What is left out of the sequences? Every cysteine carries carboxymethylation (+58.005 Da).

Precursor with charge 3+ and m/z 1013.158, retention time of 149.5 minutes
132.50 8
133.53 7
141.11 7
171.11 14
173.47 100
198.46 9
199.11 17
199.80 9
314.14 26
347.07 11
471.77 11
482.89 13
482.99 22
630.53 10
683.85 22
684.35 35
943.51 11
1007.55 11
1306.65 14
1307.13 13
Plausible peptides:
  [Formyl]-GLDIPEVDWIVQYDPPDDPKEYIHR (confidence 35%)
Observed mass: 3036.452 Da
Peak labels: {"y(11)++ iso1": 684.35, "b(3)+": 314.14, "y(11)++": 683.85, "b(2)+": 199.11, "a(2)+": 171.11, "b(22)++": 1307.13, "y(7)++": 471.77}

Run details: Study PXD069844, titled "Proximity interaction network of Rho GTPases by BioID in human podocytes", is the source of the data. Sample origin: Homo sapiens. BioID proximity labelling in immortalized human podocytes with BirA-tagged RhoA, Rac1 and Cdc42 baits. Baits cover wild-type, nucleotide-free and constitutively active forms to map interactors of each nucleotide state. The digestion used trypsin. The peptides were measured on Orbitrap Fusion.